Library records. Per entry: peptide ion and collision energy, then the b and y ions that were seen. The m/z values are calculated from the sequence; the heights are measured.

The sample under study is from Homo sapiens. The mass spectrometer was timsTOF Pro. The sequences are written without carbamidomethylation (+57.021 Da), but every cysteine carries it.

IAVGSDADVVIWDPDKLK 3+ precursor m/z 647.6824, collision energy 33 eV
388.292 (65) y3+
451.243 (66) y7++
503.319 (90) y4+
543.277 (11) b6+
557.319 (47) y9++
600.372 (100) y5+
614.314 (11) b7+
699.885 (70) y12++
715.398 (62) y6+
729.341 (29) b8+
800.914 (49) y14++
828.410 (67) b9+
829.425 (54) y15++
878.959 (71) y16++
901.478 (66) y7+
914.478 (64) y17++
927.478 (11) b10+
1014.562 (12) y8+
1113.630 (27) y9+
1212.699 (35) y10+

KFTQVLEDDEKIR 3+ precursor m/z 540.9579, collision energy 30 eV
253.142 (19) b4++
276.171 (14) b2+
288.203 (30) y2+
330.687 (5) y5++
377.218 (25) b3+
388.201 (30) y6++
416.298 (39) y3+
452.722 (18) y7++
505.277 (23) b4+
509.264 (47) y8++
545.341 (59) y4+
558.798 (24) y9++
604.345 (36) b5+
622.828 (18) y10++
660.367 (61) y5+
673.352 (17) y11++
717.429 (16) b6+
746.886 (13) y12++
775.394 (78) y6+
846.472 (14) b7+
904.437 (100) y7+
1017.521 (26) y8+
1076.526 (16) b9+
1116.589 (12) y9+
1244.648 (8) y10+

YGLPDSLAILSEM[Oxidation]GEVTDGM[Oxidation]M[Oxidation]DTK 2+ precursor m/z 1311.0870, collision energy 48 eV
248.160 (100) y2+
363.187 (46) y3+
633.288 (46) b6+
657.258 (67) y5+
746.372 (72) b7+
817.409 (12) b8+
829.307 (72) y7+
930.493 (36) b9+
1029.423 (30) y9+
1043.577 (28) b10+
1130.609 (26) b11+
1362.522 (14) y12+
1491.565 (31) y13+